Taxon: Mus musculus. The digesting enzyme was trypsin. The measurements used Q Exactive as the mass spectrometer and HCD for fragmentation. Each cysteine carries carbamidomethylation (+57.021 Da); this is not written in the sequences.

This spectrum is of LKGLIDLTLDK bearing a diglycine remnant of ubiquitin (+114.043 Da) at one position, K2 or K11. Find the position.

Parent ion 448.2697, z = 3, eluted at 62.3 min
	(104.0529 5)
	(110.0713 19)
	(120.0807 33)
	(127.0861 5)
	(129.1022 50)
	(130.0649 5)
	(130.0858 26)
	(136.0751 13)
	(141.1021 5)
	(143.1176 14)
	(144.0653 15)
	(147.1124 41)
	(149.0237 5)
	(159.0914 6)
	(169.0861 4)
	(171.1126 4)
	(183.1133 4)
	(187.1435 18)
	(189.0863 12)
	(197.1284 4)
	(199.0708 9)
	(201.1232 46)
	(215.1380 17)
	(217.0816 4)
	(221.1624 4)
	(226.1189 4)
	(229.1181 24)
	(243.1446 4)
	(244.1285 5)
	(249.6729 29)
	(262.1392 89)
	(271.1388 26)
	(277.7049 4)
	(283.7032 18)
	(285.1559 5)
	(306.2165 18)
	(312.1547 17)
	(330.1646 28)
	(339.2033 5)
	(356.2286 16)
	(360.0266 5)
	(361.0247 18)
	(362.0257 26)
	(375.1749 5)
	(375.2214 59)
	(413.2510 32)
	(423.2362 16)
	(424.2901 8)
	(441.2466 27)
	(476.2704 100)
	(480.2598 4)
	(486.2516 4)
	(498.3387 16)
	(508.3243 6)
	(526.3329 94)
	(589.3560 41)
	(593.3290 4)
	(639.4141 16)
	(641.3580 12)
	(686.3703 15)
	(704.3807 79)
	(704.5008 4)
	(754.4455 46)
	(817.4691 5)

The modification sits at K2, so the peptide is LK[GG]GLIDLTLDK. The ions y2 at 262.1392, y4 at 476.2704 and b4 at 526.3329 fit K2 and not K11.

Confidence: 98%
Annotated peaks: y1-H2O 129.1022 | y1-NH3 130.0858 | int(GL-CO) 143.1176 | y1 147.1124 | int(GL) 171.1126 | int(LT-CO) 187.1435 | int(LT-H2O) 197.1284 | int(ID-CO) 201.1232 | int(LT) 215.1380 | int(ID) 229.1181 | y2-H2O 244.1285 | y2 262.1392 | int(DLT-H2O) 312.1547 | int(DLT) 330.1646 | b2-NH3 339.2033 | b2 356.2286 | y3 375.2214 | b3 413.2510 | y4 476.2704 | a4 498.3387 | b4-H2O 508.3243 | b4 526.3329 | y5 589.3560 | b5 639.4141 | y6-H2O 686.3703 | y6 704.3807 | b6 754.4455 | y7 817.4691